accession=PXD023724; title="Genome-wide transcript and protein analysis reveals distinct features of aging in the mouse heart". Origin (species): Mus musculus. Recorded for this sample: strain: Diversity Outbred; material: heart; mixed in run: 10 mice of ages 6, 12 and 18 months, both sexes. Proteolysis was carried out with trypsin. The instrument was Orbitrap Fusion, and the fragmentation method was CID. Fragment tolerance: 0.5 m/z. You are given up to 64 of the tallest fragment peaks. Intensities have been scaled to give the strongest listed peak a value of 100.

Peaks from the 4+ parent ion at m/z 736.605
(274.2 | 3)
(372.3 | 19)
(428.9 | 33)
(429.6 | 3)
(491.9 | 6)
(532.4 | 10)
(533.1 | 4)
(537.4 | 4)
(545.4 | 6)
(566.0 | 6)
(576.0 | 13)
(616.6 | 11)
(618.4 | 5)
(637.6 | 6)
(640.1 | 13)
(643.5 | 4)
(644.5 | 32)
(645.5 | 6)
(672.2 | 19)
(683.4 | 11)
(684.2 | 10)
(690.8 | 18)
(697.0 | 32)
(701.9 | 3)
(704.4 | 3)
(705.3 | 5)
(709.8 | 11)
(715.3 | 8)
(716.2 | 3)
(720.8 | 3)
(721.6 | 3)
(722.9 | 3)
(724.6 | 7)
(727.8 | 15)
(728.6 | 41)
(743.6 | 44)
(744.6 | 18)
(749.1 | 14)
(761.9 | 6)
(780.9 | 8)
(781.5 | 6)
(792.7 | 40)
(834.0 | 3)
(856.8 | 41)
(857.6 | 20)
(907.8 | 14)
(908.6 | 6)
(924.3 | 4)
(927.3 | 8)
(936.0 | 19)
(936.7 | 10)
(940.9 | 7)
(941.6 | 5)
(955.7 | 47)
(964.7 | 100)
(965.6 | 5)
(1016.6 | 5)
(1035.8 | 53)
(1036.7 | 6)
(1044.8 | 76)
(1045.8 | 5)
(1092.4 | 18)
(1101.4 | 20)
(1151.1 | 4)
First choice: (+229.16)-DAEVVLC(+57.02)GGTESMSQSPYC(+57.02)VRNVR
Est. probability: 99%
Elemental formula: C118[13C]4H200N35[15N]O42S3
Calculated monoisotopic mass: 2942.3888 Da
Intensity explained: 67%
Bonds covered: 15 of 23
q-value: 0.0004
Source protein: 3-ketoacyl-CoA thiolase, mitochondrial (Acaa2, Q8BWT1)
Order not fixed by the main ion series: D1-E3, T10-E11, P17-C19, V20-N22, V23-R24
Peak assignments:
- y17^2, 964.7
- y18^2, 1044.8
- y17-H2O^2, 955.7
- b5, 743.6
- b6, 856.8
- y13^2, 792.7
- b6^2, 428.9
- y18^3, 697.0
- b4, 644.5
- y19^2, 1101.4
- y16^2, 936.0
- b5^2, 372.3
- y19-H2O^2, 1092.4
- b5 M+1, 744.6
- y12^2, 749.1
- y15^2, 907.8
- y9^2, 576.0
- y10^2, 640.1
- y11^2, 683.4
- a4 or b10^2, 616.6
- y8^2, 532.4
- b13-H2O^2, 780.9
- b12^2, 724.6
- b4 M+1, 645.5
- b3, 545.4
- b7, 1016.6
- y5, 643.5
- y2, 274.2